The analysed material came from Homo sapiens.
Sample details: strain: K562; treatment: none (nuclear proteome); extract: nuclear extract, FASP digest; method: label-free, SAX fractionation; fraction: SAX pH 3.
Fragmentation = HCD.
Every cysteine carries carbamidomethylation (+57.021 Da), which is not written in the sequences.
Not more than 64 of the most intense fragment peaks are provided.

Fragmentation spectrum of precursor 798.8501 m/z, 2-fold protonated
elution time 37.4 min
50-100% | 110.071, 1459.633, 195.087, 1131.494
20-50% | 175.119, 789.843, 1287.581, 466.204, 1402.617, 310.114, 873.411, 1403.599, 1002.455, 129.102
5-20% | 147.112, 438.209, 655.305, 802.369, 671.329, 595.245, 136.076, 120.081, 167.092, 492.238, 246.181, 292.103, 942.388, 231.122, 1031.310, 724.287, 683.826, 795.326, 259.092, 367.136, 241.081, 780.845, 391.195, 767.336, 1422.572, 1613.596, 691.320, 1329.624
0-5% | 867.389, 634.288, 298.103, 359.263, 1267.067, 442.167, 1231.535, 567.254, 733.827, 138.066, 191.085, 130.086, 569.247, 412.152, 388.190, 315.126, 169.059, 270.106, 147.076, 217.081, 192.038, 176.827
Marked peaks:
mz,ion
175.119,y1
391.195,y3
492.238,y4
655.305,y5
802.369,y6
873.411,y7
1002.455,y8
1131.494,y9
1287.581,y11
1402.617,y12
1459.633,y13
195.087,b2
310.114,b3
367.136,b4
466.204,b5
595.245,b6
724.287,b7
795.326,b8
942.388,b9
1422.572,b13
292.103,b3-H2O
167.092,a2
438.209,a5
567.254,a6
767.336,a8
789.843,prec-H2O++
217.081,TD internal
241.081,EE-H2O internal
259.092,EE internal
110.071,imm H
120.081,imm F
136.076,imm Y
Putative peptide: HGDGVEEAFYTTDR (99%)
Modifications: none
Explained intensity: 78%
Bonds covered: 12 of 13
Observed mass: 1595.686 Da
Stretches of unproven order: T12-D13